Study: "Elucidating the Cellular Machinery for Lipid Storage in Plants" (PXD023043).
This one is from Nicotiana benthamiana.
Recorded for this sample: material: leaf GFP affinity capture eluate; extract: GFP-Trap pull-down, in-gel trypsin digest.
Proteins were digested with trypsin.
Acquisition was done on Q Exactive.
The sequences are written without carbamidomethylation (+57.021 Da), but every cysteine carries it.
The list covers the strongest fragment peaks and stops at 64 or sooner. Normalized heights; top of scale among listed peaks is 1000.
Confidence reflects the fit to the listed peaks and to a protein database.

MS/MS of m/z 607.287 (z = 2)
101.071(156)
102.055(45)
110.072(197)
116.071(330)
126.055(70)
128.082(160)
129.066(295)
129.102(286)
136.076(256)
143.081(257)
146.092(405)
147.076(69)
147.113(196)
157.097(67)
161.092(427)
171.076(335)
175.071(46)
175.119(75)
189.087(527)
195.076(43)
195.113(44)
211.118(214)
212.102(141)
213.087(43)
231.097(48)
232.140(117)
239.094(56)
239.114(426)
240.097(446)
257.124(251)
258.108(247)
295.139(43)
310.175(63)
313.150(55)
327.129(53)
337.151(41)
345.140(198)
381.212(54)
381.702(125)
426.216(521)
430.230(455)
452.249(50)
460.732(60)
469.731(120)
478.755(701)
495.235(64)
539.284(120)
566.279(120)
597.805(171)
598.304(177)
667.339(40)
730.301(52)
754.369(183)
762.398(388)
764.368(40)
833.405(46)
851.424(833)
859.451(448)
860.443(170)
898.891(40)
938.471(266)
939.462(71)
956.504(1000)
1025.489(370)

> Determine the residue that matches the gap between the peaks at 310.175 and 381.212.
Observed difference: 71.037. Matching residue: alanine (A). Residue mass: 71.037.

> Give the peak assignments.
101.071 is Q immonium, 129.102 is y1-H2O, 136.076 is Y immonium, 147.113 is y1, 161.092 is a2, 171.076 is b2-H2O, 189.087 is b2, 258.108 is b3-H2O, 295.139 is internal-PSQ-H2O, 310.175 is y2, 313.150 is internal-PSQ, 345.140 is b4-H2O, 381.212 is y3, 426.216 is y8++, 452.249 is y4, 469.731 is y9++, 539.284 is y5, 667.339 is y6, 754.369 is y7, 851.424 is y8, 1025.489 is y10

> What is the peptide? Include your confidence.
STSSPSQSAAYK - 99%